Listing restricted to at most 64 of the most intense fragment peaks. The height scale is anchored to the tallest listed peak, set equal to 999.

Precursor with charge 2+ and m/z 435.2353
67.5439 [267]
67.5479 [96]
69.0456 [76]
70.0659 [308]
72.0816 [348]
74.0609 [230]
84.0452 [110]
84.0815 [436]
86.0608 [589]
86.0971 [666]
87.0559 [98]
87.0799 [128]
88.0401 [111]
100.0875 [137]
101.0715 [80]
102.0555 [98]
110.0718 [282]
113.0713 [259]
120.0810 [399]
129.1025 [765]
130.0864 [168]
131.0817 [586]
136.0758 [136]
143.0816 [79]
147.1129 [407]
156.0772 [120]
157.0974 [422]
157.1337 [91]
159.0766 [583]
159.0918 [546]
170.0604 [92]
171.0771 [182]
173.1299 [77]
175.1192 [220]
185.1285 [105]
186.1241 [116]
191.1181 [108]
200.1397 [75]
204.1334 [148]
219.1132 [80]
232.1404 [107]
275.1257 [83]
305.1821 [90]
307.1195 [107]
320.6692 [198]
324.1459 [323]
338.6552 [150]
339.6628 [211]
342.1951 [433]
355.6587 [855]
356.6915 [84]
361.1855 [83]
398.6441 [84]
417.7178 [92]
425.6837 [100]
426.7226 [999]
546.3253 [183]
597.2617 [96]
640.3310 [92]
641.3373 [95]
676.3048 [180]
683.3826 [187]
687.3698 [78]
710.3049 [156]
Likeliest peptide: WHQLTGK
Chance of being right: 98%
Modified residues: none
Chemical formula: C40H60N12O10
Error: +0.6 ppm
Intensity explained: 41%
Protein match: deoxyribose-phosphate aldolase (WBGene00099646, A0A2A6B3S2)
Position in protein: 245-251
Neutral mass: 868.456 Da
Ion assignments: 426.7226 is parent-NH3 2+ | 129.1025 is y1-H2O | 86.0971 is imm(L/I) | 159.0918 is imm(W) | 84.0815 is imm(K-NH3) | 342.1951 is y6 2+ | 147.1129 is y1 | 324.1459 is b2 | 110.0718 is imm(H) | 74.0609 is imm(T) | 683.3826 is y6 | 546.3253 is y5 | 130.0864 is y1-NH3 | 204.1334 is y2 | 186.1241 is y2-H2O | 84.0452 is imm(Q-NH3) | 305.1821 is y3 | 101.0715 is imm(Q)

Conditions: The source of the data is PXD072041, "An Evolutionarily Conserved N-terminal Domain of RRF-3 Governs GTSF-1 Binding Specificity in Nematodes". The study's record names Caenorhabditis briggsae and Pristionchus pacificus. Gravid adult lysate immunoprecipitation; short SDS-PAGE run, in-gel trypsin digestion, StageTip desalting; nano-LC C18 94 min gradient on Q Exactive Plus, top 10 data-dependent acquisition, label-free quantification with MaxQuant. Sample conditions: material: whole animals (gravid adults); genotype: wild type; treatment: IgG control (rabbit IgG); time: adult; extract: immunoprecipitation. The enzyme used for digestion was trypsin. Mass spectrometer Q Exactive Plus, fragmentation HCD.